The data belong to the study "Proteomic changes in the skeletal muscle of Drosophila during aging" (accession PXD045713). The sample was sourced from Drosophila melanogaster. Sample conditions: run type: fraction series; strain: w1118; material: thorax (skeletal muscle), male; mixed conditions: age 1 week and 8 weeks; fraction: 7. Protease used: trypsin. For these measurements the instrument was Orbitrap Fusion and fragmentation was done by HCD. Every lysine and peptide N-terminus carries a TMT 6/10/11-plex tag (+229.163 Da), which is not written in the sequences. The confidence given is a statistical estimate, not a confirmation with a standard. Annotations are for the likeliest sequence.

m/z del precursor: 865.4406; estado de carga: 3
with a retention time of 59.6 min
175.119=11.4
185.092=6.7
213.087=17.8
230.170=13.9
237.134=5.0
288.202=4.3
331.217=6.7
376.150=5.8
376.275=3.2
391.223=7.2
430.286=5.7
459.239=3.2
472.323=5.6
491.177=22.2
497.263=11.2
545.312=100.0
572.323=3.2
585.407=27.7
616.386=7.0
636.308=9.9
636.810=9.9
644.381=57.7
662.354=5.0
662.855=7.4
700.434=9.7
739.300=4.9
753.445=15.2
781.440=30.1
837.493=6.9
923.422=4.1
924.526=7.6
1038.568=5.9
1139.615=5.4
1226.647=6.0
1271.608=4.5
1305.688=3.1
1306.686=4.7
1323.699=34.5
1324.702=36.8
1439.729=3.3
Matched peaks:
175.119  y1+
288.202  y2+
472.323  y4+
585.407  y5+
700.434  y6+
837.493  y7+
924.526  y8+
1038.568  y9+
1139.615  y10+
1226.647  y11+
1323.699  y12+
662.354  y12++
331.217  b1+
430.286  b2+
545.312  b3+
644.381  b4+
781.440  b5+
391.223  b5++
497.263  b7++
1271.608  b9+
636.308  b9++
1305.688  y12-H2O+
616.386  a4+
753.445  a5+
185.092  PS internal
213.087  PD internal
237.134  VH internal
376.150  PDY internal
491.177  PDYD internal
230.170  intact tag
636.810  b9++ 13C
662.855  y12++ 13C
1306.686  y12-H2O+ 13C
1324.702  y12+ 13C
Sequences that fit:
  TVDVHPDYDPSTNSHDLAIIR (0.99)
Calculated mass: 2593.2975 Da | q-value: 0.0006 | Residues whose order the peaks leave open: P6-D7, Y8-D9, A18-I19